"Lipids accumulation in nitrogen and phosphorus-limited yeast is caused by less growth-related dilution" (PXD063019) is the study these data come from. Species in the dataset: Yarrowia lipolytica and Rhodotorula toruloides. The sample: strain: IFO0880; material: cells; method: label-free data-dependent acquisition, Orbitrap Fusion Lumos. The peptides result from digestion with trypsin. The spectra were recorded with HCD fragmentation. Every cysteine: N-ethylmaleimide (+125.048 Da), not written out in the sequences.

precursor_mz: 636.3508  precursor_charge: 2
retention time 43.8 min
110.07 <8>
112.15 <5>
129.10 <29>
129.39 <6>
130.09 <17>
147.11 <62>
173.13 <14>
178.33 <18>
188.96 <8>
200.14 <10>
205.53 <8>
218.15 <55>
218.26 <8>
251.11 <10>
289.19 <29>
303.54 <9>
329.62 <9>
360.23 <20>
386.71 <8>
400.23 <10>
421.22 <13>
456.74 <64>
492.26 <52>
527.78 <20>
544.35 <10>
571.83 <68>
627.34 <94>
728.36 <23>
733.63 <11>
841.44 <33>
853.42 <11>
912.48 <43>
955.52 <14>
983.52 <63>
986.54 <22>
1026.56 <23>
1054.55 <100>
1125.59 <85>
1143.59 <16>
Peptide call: ERLEAELAAAAK (99%)
Chemical formula: C54H94N16O19
Error: -0.8 ppm
Backbone bonds with an ion: 8 of 11
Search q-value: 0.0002
Precursor neutral mass: 1270.687 Da
Residues whose order the peaks leave open: L3-E6
Peak labels:
| m/z | ion |
|---|---|
| 147.11 | y1 |
| 218.15 | y2 |
| 289.19 | y3 |
| 360.23 | y4 |
| 544.35 | y6 |
| 986.54 | y10 |
| 571.83 | y11(2+) |
| 728.36 | b6 |
| 841.44 | b7 |
| 421.22 | b7(2+) |
| 912.48 | b8 |
| 456.74 | b8(2+) |
| 983.52 | b9 |
| 492.26 | b9(2+) |
| 1054.55 | b10 |
| 527.78 | b10(2+) |
| 1125.59 | b11 |
| 129.10 | y1-H2O |
| 130.09 | y1-NH3 |
| 200.14 | y2-H2O |
| 955.52 | a9 |
| 1026.56 | a10 |
| 627.34 | precursor-H2O(2+) |